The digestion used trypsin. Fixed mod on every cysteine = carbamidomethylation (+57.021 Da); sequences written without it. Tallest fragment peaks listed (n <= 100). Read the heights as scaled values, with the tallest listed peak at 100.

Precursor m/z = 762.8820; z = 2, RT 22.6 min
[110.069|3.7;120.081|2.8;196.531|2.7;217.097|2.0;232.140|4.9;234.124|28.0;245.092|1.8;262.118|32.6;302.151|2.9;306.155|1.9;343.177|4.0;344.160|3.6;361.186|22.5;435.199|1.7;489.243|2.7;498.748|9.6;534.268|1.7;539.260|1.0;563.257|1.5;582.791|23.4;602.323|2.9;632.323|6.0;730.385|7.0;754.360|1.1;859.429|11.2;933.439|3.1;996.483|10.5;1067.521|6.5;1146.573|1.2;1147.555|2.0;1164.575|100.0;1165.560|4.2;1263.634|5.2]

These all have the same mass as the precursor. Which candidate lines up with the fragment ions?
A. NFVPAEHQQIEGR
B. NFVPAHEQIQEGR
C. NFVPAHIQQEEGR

B
Matched b and y ions per candidate: 13 for A, 15 for B and 12 for C.

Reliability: confident, 99%
Identified fragments: 1164.575 b10; 262.118 b2; 234.124 a2; 582.791 b10++; 361.186 b3; 859.429 y7; 996.483 y8; 498.748 y8++; 730.385 y6; 1067.521 y9; 632.323 y11++; 1263.634 y11; 232.140 y2; 343.177 b3-H2O; 110.069 imm. H; 344.160 b3-NH3; 602.323 y5; 120.081 imm. F; 489.243 y4; 1147.555 b10-NH3; 306.155 internal-PAH; 245.092 b2-NH3; 534.268 y9++; 435.199 internal-PAHE; 563.257 internal-PAHEQ; 1146.573 b10-H2O; 754.360 precursor-NH3++